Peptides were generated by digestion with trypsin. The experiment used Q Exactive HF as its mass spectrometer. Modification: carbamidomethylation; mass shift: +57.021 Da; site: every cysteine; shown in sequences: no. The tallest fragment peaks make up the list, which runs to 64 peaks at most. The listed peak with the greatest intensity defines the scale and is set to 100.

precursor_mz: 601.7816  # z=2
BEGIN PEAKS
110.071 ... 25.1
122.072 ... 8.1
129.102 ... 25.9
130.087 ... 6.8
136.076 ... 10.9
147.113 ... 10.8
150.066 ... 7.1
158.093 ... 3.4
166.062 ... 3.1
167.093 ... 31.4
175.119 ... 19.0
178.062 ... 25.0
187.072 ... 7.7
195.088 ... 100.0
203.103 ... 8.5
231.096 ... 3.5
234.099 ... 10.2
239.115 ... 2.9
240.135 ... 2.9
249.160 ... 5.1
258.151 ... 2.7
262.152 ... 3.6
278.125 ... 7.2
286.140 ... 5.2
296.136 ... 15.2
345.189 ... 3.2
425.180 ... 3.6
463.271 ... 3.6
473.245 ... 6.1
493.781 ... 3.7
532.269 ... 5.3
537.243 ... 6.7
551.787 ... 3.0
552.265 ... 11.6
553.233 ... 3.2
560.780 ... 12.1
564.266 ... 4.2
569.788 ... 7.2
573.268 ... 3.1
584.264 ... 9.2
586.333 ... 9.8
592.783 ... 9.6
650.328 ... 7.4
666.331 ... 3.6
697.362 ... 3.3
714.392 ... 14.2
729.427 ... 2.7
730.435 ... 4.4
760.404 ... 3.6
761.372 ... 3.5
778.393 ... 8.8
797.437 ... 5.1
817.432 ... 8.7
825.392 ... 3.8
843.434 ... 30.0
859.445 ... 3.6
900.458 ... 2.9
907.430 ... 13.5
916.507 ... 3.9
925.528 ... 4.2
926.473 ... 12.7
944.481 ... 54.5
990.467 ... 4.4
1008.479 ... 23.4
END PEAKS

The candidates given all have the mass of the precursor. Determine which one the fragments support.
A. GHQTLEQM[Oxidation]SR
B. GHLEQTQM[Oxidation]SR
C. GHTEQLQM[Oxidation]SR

Answer C: GHTEQLQM[Oxidation]SR.

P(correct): 0.99
Peak labels: 110.071 imm(H), 158.093 y1-NH3, 167.093 a2, 175.119 y1, 195.088 b2, 203.103 internal TE-CO, 231.096 internal TE, 239.115 internal HT, 262.152 y2, 278.125 b3-H2O, 296.136 b3, 345.189 y3-CH4SO, 425.180 b4, 473.245 y4-CH4SO, 537.243 y4, 553.233 b5, 564.266 y9-H2O++, 569.788 prec-CH4SO++, 573.268 y9++, 586.333 y5-CH4SO, 592.783 prec-H2O++, 650.328 y5, 666.331 b6, 714.392 y6-CH4SO, 761.372 y6-NH3, 778.393 y6, 843.434 y7-CH4SO, 907.430 y7, 944.481 y8-CH4SO, 990.467 y8-H2O, 1008.479 y8